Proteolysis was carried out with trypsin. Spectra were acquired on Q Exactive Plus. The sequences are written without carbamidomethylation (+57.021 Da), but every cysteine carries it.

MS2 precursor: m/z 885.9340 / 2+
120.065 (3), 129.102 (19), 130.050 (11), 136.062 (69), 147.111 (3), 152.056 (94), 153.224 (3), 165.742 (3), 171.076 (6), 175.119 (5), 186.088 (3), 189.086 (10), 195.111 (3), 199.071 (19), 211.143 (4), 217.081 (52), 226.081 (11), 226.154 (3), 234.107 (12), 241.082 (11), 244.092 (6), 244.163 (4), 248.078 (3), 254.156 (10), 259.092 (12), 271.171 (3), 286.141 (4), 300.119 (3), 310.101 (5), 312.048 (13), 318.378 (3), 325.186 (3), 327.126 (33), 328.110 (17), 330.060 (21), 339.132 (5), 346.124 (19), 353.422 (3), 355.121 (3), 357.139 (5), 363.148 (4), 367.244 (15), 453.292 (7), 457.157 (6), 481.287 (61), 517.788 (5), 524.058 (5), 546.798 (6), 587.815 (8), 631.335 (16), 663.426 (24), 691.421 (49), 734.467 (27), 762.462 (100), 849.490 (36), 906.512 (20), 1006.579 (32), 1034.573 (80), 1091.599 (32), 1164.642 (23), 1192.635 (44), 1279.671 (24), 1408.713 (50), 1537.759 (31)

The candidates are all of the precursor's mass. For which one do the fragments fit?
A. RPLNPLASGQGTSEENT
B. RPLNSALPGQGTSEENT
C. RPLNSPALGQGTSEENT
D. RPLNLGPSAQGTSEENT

Pick A, RPLNPLASGQGTSEENT.

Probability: 0.99
Annotated peaks:
- y1, 120.065
- TS-H2O internal, 171.076
- GQ internal, 186.088
- TS internal, 189.086
- PL internal, 211.143
- y2-NH3, 217.081
- EN-H2O internal, 226.081
- y2, 234.107
- EE-H2O internal, 241.082
- EN internal, 244.092
- EE internal, 259.092
- PLN internal, 325.186
- y3-NH3, 346.124
- y3, 363.148
- b3, 367.244
- a4, 453.292
- b4, 481.287
- b10 2+, 517.788
- b12-H2O 2+, 587.815
- b13-H2O 2+, 631.335
- a6, 663.426
- b6, 691.421
- a7, 734.467
- b7, 762.462
- b8, 849.490
- b9, 906.512
- a10, 1006.579
- b10, 1034.573
- b11, 1091.599
- a12, 1164.642
- b12, 1192.635
- b13, 1279.671
- b14, 1408.713
- b15, 1537.759